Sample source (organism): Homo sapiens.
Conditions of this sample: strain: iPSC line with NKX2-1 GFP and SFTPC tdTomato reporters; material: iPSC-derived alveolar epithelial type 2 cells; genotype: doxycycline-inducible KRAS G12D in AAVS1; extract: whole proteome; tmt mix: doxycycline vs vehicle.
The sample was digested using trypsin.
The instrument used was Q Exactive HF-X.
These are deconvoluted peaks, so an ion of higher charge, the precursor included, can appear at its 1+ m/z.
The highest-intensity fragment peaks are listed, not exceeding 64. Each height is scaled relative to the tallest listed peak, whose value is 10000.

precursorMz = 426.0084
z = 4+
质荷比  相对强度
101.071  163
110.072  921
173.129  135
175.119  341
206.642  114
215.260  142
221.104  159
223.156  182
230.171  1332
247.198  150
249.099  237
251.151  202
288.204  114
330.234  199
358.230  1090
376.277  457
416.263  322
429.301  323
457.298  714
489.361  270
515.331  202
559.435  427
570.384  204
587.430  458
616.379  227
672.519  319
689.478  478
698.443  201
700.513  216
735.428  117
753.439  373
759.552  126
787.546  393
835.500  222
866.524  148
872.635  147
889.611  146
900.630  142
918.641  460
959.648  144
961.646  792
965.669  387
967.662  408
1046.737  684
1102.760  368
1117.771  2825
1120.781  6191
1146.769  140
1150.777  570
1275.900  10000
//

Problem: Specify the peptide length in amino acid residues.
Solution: 12 residues.

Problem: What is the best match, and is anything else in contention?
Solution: [TMT6plex]-QVLQHLHTVQLR
Confidence: 99%

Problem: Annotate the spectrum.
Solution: whole tag (230.17), b(1) (358.23), imm H (110.07), b(2) (457.30), y(6) (753.44), y(1) (175.12), a(2) (429.30), y(3) (416.26), y(5) (616.38), b(5) (835.50), b(3) (570.38), y(4) (515.33), b(4) (698.44), a(1) (330.23), imm Q (101.07), y(7) (866.52), y(6)-H2O (735.43), y(2) (288.20)